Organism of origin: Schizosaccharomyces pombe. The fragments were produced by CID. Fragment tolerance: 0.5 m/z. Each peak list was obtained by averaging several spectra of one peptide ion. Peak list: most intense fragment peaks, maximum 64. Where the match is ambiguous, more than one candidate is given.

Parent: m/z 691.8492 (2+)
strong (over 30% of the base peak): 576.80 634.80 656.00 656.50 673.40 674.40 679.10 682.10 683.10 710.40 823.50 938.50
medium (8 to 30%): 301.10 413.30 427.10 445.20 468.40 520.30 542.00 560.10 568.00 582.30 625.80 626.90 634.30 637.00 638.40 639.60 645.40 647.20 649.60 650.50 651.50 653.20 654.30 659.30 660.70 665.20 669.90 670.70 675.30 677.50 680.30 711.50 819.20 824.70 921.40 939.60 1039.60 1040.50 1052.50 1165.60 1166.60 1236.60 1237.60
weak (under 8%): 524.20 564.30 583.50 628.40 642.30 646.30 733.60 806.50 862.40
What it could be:
1. DDLTDLGANHIAK | 99%
Mods: none; Monoisotopic mass: 1381.6838 Da; Explained intensity: 48%; Source protein: Lipoyl synthase, mitochondrial (lip5, O13642); Location: 177-189; Taxon: Schizosaccharomyces pombe; Residues whose order the peaks leave open: G7-A8
Peak assignments:
468.40,y4
582.30,y5
710.40,y7
823.50,y8
938.50,y9
1039.60,y10
520.30,y10²⁺
576.80,y11²⁺
634.80,y12²⁺
445.20,b4
560.10,b5
673.40,b6
1052.50,b10
1165.60,b11
1236.60,b12
564.30,y5-H2O
806.50,y8-NH3
427.10,b4-H2O
683.10,parent-H2O²⁺
711.50,y7 M+1
939.60,y9 M+1
1040.50,y10 M+1
1166.60,b11 M+1
1237.60,b12 M+1